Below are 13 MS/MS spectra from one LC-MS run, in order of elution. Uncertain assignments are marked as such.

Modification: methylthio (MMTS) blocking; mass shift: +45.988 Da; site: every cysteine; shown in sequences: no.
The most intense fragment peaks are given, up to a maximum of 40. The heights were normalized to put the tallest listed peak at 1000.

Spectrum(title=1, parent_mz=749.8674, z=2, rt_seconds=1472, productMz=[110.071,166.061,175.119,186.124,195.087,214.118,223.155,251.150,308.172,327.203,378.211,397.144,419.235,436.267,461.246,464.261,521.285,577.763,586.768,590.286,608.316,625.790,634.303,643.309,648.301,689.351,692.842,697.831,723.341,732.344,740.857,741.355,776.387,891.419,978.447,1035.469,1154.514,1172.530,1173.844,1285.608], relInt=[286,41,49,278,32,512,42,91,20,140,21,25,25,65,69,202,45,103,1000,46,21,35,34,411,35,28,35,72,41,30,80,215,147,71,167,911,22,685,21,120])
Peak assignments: 175.119 = y1 +R, 461.246 = y4 +SAQ, 590.286 = y5 +E, 689.351 = y6 +V, 776.387 = y7 +S, 891.419 = y8 +D, 978.447 = y9 +S, 1035.469 = y10 +G, 1172.530 = y11 +H, 586.768 = y11^2, 1285.608 = y12 +I, 643.309 = y12^2, 692.842 = y13^2 +V, 214.118 = b2 +NV, 327.203 = b3 +I, 464.261 = b4 +H, 521.285 = b5 +G, 608.316 = b6 +S, 723.341 = b7 +D, 1154.514 = y11-H2O, 577.763 = y11-H2O^2, 634.303 = y12-H2O^2, 186.124 = a2, 436.267 = a4, 740.857 = precursor-H2O^2, 741.355 = precursor-NH3^2, 195.087 = int. HG, 223.155 = int. IH-CO, 251.150 = int. IH, 308.172 = int. IHG, 397.144 = int. HGSD, 110.071 = imm. H
Possible identities: {"NVIHGSDSVESAQR": "confident"}

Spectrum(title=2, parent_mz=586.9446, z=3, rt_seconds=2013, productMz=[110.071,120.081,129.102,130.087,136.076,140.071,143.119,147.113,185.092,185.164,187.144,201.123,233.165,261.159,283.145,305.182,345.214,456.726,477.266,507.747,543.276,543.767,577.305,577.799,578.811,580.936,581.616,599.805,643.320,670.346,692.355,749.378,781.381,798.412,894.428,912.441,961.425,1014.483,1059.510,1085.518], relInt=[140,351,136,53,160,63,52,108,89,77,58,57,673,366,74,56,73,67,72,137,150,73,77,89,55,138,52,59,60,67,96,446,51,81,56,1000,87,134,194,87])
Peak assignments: 147.113 = y1 +K, 305.182 = y3 +AS, 670.346 = y6 +DHL, 798.412 = y7 +Q, 1014.483 = y9 +SE, 507.747 = y9^2, 1085.518 = y10 +A, 599.805 = y11^2 +L, 643.320 = y12^2 +S, 129.102 = y1-H2O, 130.087 = y1-NH3, 201.123 = y4-NH3^2, 781.381 = y7-NH3, 580.936 = precursor-H2O^3, 110.071 = imm. H
Possible identities: {"QTEDSLASEQDHLASK": "confident"}
Likely also present: IFYGSQTGTAK [z=2] - 261.159 = b2, 477.266 = y5, 692.355 = y7, 749.378 = y8, 912.441 = y9, 1059.510 = y10

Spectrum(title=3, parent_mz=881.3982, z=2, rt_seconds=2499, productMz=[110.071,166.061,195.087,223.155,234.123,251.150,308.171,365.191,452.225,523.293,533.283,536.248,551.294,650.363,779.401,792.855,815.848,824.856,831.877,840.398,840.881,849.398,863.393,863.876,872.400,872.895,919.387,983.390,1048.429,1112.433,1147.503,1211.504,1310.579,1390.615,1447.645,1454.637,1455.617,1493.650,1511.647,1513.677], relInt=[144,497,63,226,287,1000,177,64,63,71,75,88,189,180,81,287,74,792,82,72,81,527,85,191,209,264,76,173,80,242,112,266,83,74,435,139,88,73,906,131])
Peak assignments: 536.248 = y4, 983.390 = y8, 1112.433 = y9 +E, 1211.504 = y10 +V, 1310.579 = y11 +V, 1454.637 = y13 +GS, 1511.647 = y14 +G, 824.856 = y15^2 +H, 251.150 = b2 +IH, 308.171 = b3 +G, 365.191 = b4 +G, 452.225 = b5 +S, 551.294 = b6 +V, 650.363 = b7 +V, 779.401 = b8 +E, 1048.429 = y9-CH4SO, 1147.503 = y10-CH4SO, 1447.645 = y14-CH4SO, 792.855 = y15-CH4SO^2, 815.848 = y15-H2O^2, 533.283 = b6-H2O, 223.155 = a2, 849.398 = precursor-CH4SO^2, 872.400 = precursor-H2O^2, 195.087 = int. HG, 110.071 = imm. H, 872.895 = precursor-H2O^2 isotope
Possible identities: {"IHGGSVVEM(ox)QGDEMTR": "fairly confident"}

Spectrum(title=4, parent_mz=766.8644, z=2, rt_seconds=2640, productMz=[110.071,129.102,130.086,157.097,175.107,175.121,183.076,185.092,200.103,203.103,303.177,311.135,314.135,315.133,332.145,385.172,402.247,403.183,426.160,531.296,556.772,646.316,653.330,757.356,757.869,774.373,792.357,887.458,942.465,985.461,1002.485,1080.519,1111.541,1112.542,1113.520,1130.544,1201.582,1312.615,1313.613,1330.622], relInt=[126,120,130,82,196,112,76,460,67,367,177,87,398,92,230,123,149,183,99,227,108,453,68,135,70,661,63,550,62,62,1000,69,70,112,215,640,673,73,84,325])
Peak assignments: 175.121 = y1 +R, 303.177 = y2 +Q, 402.247 = y3 +V, 646.316 = y5 +DE, 774.373 = y6 +Q, 887.458 = y7 +L, 1002.485 = y8 +D, 1130.544 = y9 +Q, 1201.582 = y10 +A, 1330.622 = y11 +E, 203.103 = b2 +TT, 332.145 = b3 +E, 403.183 = b4 +A, 985.461 = y8-NH3, 1112.542 = y9-H2O, 1113.520 = y9-NH3, 556.772 = y9-H2O^2, 1312.615 = y11-H2O, 185.092 = b2-H2O, 314.135 = b3-H2O, 385.172 = b4-H2O, 175.107 = a2, 200.103 = int. AQ, 1313.613 = y11-H2O isotope
Possible identities: {"TTEAQDLQDEVQR": "confident"}

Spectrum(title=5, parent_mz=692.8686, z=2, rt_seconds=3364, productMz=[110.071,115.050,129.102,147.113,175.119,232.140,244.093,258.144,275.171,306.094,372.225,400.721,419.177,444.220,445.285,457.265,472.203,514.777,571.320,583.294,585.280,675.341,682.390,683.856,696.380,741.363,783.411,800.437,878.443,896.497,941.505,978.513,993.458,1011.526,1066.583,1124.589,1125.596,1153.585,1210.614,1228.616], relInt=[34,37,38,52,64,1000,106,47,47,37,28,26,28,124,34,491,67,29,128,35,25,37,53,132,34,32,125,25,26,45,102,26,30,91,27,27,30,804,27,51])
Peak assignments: 175.119 = y1 +R, 232.140 = y2 +G, 444.220 = y4 +PD, 800.437 = y7 +SLR, 400.721 = y7^2, 457.265 = y8^2 +I, 514.777 = y9^2 +D, 571.320 = y10^2 +L, 115.050 = b2 +GG, 244.093 = b3 +E, 472.203 = b5 +LD, 941.505 = b9, 1153.585 = b11 +PD, 1210.614 = b12 +G, 583.294 = y5-NH3, 696.380 = y6-NH3, 783.411 = y7-NH3, 896.497 = y8-NH3, 1011.526 = y9-NH3, 1125.596 = a11, 683.856 = precursor-H2O^2
Possible identities: {"GGELDISLRPDGR": "confident"}

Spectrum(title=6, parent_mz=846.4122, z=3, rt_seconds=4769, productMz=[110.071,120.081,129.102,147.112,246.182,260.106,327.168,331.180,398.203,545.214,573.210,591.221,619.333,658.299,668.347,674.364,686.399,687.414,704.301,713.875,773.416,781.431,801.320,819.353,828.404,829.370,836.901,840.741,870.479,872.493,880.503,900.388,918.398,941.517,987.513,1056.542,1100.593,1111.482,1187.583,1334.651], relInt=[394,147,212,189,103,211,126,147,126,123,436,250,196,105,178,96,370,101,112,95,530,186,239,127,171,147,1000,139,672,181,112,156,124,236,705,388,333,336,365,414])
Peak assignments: 668.347 = y5, 781.431 = y6 +I, 880.503 = y7 +V, 713.875 = y12^2, 1111.482 = b10, 829.370 = b15^2, 840.741 = precursor-NH3^3, 110.071 = imm. H
Possible identities: {"(pyro)-QPNLADRDSMPYTNAVIHEVQR": "tentative"}
Likely also present: MGAVFMDAPVSGGVGAAR [z=2] - 260.106 = b3, 870.479 = y10, 941.517 = y11, 1056.542 = y12, 1187.583 = y13, 1334.651 = y14

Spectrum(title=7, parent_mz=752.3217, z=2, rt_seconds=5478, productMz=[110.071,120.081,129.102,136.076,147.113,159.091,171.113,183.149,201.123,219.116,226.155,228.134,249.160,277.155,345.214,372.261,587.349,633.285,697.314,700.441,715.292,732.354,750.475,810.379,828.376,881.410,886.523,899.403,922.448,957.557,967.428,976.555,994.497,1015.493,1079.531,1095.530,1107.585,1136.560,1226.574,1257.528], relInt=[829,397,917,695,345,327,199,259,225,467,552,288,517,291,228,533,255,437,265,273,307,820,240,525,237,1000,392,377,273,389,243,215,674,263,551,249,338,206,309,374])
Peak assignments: 715.292 = y5, 828.376 = y6 +I, 899.403 = y7 +A, 1257.528 = y10 +DNE, 810.379 = y6-H2O, 881.410 = y7-H2O, 219.116 = a2, 136.076 = imm. Y
Possible identities: {"M(ox)VDNEAIYDICR": "fairly confident"}

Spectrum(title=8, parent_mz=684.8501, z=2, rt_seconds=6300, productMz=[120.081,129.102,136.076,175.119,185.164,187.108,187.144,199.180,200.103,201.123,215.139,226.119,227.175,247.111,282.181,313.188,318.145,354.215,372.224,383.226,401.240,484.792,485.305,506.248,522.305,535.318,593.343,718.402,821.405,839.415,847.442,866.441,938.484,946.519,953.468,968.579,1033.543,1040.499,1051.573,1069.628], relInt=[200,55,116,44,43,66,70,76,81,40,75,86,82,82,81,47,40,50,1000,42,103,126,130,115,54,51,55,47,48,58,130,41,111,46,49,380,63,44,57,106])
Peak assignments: 506.248 = y4, 718.402 = y6 +IV, 847.442 = y7 +E, 946.519 = y8 +V, 1033.543 = y9 +S, 129.102 = y1-H2O, 318.145 = b3-H2O, 120.081 = imm. F
Possible identities: {"STFSVEIVPICK": "fairly confident"}

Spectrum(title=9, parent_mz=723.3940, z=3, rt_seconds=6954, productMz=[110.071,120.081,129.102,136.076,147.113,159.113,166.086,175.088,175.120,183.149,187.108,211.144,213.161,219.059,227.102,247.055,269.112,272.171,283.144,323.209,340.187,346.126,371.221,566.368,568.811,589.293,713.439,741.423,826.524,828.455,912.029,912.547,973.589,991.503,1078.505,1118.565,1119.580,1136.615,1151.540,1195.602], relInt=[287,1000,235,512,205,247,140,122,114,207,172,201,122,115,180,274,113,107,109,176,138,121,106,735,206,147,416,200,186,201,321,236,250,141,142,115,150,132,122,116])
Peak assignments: 147.113 = y1 +K, 566.368 = y5, 713.439 = y6 +F, 826.524 = y7 +I, 973.589 = y8 +F, 912.029 = y17^2, 247.055 = b2 +CP, 346.126 = b3 +V, 1195.602 = b12, 129.102 = y1-H2O, 1078.505 = b11-H2O, 219.059 = a2, 159.113 = int. SV-CO, 187.108 = int. SV, 227.102 = int. PE, 323.209 = int. PPK, 340.187 = int. PEL, 120.081 = imm. F
Possible identities: {"CPVPELLGGPSVFIFPPKPK": "fairly confident"}

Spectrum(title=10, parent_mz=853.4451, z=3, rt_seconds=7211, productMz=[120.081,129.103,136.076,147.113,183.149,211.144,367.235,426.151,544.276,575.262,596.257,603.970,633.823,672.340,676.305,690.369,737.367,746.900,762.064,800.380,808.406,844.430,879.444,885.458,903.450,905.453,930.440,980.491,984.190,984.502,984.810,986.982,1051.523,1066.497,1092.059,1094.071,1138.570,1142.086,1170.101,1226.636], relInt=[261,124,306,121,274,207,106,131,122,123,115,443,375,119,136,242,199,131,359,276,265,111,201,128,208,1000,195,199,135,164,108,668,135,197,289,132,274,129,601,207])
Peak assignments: 575.262 = y5, 676.305 = y6 +T, 903.450 = y8 +NL, 1066.497 = y9 +Y, 633.823 = b10^2, 690.369 = b11^2 +L, 746.900 = b12^2 +L, 885.458 = b14^2 +YN, 120.081 = imm. F, 136.076 = imm. Y
Possible identities: {"RHQQPLLFMDLLYNLTPDGMR": "fairly confident"}

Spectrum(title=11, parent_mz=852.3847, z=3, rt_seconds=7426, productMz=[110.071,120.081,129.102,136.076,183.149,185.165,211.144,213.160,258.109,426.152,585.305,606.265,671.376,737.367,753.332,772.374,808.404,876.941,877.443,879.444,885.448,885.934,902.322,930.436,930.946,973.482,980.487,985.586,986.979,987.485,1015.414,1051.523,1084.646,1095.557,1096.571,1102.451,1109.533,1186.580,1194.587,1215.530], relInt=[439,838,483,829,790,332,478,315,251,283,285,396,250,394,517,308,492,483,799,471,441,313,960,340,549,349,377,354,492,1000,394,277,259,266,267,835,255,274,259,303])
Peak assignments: 737.367 = y7, 808.404 = y8 +A, 879.444 = y9 +A, 980.487 = y10 +T, 1051.523 = y11 +A, 426.152 = b3 +LCY, 129.102 = y1-H2O, 120.081 = imm. F, 136.076 = imm. Y
Possible identities: {"LCYVALDFEQEM(ox)ATAASSSSLEK": "fairly confident"}

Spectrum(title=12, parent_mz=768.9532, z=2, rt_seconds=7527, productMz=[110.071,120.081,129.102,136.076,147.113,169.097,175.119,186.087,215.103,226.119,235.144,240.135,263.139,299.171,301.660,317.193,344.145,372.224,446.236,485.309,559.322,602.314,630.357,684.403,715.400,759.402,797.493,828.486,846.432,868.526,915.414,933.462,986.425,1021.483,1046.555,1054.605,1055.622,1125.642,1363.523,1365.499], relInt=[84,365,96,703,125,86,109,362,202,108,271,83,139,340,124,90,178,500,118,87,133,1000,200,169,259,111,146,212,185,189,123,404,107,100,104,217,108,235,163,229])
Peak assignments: 147.113 = y1 +K, 372.224 = y3 +PQ, 485.309 = y4 +I, 684.403 = y6 +AQ, 797.493 = y7 +L, 868.526 = y8 +A, 1054.605 = y9 +W, 1125.642 = y10 +A, 186.087 = b2 +AN, 299.171 = b3 +I, 129.102 = y1-H2O
Possible identities: {"ANIIAWALAQIPQK": "confident"}

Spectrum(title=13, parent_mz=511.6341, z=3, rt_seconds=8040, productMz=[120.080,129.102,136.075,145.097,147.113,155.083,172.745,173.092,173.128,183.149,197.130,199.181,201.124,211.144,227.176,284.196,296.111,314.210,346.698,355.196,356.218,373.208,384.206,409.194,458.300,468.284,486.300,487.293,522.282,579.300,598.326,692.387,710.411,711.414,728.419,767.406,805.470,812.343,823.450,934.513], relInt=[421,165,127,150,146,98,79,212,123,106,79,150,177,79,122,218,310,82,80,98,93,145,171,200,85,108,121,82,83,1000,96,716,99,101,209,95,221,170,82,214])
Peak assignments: 147.113 = y1 +K, 296.111 = y2 +C, 409.194 = y3 +L, 522.282 = y4 +L, 579.300 = y5 +G, 692.387 = y6 +L, 346.698 = y6^2, 805.470 = y7 +I, 934.513 = y8 +E, 173.092 = b2 +AT, 373.208 = b4 +SL, 486.300 = b5 +L, 728.419 = b7 +LE, 129.102 = y1-H2O, 155.083 = b2-H2O, 355.196 = b4-H2O, 468.284 = b5-H2O, 710.411 = b7-H2O, 145.097 = a2, 458.300 = a5, 173.128 = int. SL-CO, 199.181 = int. LL-CO, 201.124 = int. SL, 227.176 = int. LL, 284.196 = int. ILG, 314.210 = int. SLL, 356.218 = int. LLE
Possible identities: {"ATSLLLEILGLLCK": "confident"}

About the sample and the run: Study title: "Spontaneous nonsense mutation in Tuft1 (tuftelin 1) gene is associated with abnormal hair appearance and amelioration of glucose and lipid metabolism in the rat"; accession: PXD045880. Species sampled: Rattus norvegicus. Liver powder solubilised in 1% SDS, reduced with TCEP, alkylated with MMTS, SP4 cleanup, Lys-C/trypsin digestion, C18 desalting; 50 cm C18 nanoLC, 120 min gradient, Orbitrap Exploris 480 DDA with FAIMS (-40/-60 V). The enzyme used for digestion was trypsin. Mass spectrometer Orbitrap Exploris 480, fragmentation HCD.